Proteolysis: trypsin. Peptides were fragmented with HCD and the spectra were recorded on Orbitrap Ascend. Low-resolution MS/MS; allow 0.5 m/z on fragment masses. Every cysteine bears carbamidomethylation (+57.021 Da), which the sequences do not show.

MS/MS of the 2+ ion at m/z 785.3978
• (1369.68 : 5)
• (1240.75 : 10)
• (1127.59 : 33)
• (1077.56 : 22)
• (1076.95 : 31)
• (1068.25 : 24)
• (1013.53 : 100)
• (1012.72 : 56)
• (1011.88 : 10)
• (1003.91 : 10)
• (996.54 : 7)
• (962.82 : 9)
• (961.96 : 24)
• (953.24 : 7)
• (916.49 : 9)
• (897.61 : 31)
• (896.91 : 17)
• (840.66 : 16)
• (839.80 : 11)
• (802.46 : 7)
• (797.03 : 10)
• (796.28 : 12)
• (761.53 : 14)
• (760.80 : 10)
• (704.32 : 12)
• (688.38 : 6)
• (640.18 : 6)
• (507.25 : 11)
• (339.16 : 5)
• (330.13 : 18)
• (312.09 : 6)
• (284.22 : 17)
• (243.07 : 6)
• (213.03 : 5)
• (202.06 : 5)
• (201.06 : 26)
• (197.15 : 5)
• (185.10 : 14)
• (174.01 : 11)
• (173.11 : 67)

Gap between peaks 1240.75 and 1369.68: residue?
Delta = 128.93; match: glutamate (E) (residue mass 129.04).

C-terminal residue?
The residue is arginine (R).

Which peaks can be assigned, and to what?
y1 +R(+10) at 185.10 | y6 at 688.38 | y7 +N at 802.46 | y8 +N at 916.49 | y9 +P at 1013.53 | y9++ at 507.25 | y10 +N at 1127.59 | y11 +L at 1240.75 | y12 +E at 1369.68 | b2 +SL at 201.06 | b3 +E at 330.13 | y9-NH3 at 996.54 | b3-H2O at 312.09 | a2 at 173.11

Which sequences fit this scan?
1. SLELNPNNSTAMLR(+10) - 99%

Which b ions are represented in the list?
b2 and b3.

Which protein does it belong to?
Protein SGT1 homolog (SUGT1, Q9Y2Z0), residues 71 to 84.

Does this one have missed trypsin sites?
The peptide contains none.